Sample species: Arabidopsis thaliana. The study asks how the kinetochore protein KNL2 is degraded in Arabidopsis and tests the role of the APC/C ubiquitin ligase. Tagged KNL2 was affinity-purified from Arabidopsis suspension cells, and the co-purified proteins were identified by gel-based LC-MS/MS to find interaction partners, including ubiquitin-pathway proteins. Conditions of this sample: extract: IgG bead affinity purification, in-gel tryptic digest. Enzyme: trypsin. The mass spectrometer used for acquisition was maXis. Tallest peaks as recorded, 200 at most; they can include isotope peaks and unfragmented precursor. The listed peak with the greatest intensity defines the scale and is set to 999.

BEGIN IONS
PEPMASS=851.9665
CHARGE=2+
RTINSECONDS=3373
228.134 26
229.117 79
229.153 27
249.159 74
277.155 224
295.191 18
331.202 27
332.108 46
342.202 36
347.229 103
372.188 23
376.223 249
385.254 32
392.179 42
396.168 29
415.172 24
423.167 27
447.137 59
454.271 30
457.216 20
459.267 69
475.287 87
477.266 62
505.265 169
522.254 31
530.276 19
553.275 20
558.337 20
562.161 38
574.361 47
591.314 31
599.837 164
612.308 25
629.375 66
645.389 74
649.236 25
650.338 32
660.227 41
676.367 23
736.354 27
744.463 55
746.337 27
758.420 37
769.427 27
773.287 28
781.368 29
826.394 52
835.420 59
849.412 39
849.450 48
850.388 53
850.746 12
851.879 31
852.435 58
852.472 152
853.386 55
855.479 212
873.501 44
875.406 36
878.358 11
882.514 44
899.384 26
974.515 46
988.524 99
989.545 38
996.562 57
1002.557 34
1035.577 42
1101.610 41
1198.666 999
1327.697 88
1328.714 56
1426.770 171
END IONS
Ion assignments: {"347.229": "y3", "475.287": "y4", "574.361": "y5", "645.389": "y6", "744.463": "y7", "873.501": "y8", "988.524": "y9", "1101.610": "y10", "1198.666": "y11", "599.837": "y11^2", "1327.697": "y12", "1426.770": "y13", "277.155": "b2", "376.223": "b3", "505.265": "b4", "855.479": "y8-H2O", "591.314": "y11-NH3^2", "249.159": "a2", "228.134": "int VQ", "229.117": "int VE", "342.202": "int LVE"}
Best hit: YLVEPIDEVAVQSLK (0.99)
Modifications: none
Backbone bonds with an ion: 11 of 14
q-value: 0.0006
Stretches of unproven order: Y1-L2, S13-K15